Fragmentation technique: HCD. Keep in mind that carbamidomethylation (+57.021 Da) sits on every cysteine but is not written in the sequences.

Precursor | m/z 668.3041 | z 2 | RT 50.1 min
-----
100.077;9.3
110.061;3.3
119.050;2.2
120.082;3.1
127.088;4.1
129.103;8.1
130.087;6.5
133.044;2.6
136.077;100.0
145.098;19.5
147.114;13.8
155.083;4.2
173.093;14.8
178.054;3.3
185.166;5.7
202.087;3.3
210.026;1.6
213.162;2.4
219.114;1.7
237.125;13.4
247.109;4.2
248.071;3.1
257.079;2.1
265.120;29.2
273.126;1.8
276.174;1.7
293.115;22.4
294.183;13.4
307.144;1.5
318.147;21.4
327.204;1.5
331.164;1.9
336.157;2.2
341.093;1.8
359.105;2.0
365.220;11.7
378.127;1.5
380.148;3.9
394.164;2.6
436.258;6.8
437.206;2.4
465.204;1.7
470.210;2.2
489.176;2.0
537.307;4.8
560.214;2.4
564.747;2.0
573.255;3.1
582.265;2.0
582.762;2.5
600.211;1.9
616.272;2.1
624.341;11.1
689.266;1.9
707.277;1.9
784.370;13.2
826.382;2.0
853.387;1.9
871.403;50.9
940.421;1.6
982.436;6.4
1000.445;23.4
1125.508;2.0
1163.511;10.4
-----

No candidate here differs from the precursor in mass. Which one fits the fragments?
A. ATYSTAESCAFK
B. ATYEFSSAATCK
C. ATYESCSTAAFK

ATYESCSTAAFK, candidate C. b and y ions matched to peaks: 8 for A, 9 for B and 14 for C.

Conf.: almost certain
Fragment assignments: 136.077: imm Y | 871.403: y8 | 265.120: internal-TY | 1000.445: y9 | 293.115: internal-YE | 318.147: b3-H2O | 145.098: a2 | 173.093: b2 | 147.114: y1 | 237.125: internal-TY-CO | 294.183: y2 | 784.370: y7 | 365.220: y3 | 624.341: y6 | 1163.511: y10 | 129.103: y1-H2O | 436.258: y4 | 130.087: y1-NH3 | 982.436: y9-H2O | 537.307: y5 | 247.109: internal-TY-H2O | 155.083: b2-H2O | 380.148: internal-YES | 248.071: internal-SC | 573.255: y10-H2O++ | 120.082: imm F | 133.044: imm C(cam) | 394.164: internal-TYE | 582.762: y10++ iso1 | 437.206: a4 | 336.157: b3 | 582.265: y10++ | 853.387: y8-H2O | 331.164: internal-STAA | 276.174: y2-H2O | 465.204: b4 | 219.114: internal-AF